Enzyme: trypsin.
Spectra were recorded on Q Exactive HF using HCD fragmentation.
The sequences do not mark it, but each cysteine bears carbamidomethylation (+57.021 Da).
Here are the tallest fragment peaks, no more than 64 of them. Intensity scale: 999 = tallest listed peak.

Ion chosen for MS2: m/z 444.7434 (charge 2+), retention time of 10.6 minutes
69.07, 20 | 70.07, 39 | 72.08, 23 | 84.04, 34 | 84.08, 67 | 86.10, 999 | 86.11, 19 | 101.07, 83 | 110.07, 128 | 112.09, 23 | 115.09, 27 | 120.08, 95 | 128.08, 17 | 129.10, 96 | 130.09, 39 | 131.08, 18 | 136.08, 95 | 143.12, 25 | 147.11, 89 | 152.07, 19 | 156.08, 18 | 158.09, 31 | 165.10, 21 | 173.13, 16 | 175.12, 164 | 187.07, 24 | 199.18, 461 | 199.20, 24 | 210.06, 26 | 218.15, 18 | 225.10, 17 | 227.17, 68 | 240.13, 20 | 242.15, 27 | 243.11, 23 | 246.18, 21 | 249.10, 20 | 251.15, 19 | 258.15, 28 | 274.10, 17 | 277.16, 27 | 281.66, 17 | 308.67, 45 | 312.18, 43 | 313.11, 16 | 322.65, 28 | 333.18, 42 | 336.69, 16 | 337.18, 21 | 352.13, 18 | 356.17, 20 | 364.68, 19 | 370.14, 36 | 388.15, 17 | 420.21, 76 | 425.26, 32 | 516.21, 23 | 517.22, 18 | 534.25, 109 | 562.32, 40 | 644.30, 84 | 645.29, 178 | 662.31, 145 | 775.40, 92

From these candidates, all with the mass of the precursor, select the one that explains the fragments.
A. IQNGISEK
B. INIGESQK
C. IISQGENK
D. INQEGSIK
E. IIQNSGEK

IIQNSGEK, choice E. Match counts for b and y ions: 3 for A, 2 for B, 4 for C, 2 for D and 7 for E.

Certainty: 0.99
Labelled peaks:
147.11 y1
333.18 y3
420.21 y4
534.25 y5
662.31 y6
775.40 y7
227.17 b2
129.10 y1-H2O
130.09 y1-NH3
258.15 y2-H2O
517.22 y5-NH3
644.30 y6-H2O
645.29 y6-NH3
322.65 y6-H2O++
199.18 a2
187.07 int(GE)
242.15 int(IQ)
243.11 int(QN)
274.10 int(SGE)
388.15 int(NSGE)
84.04 immonium E-H2O
84.08 immonium K-NH3
86.10 immonium L/I
101.07 immonium Q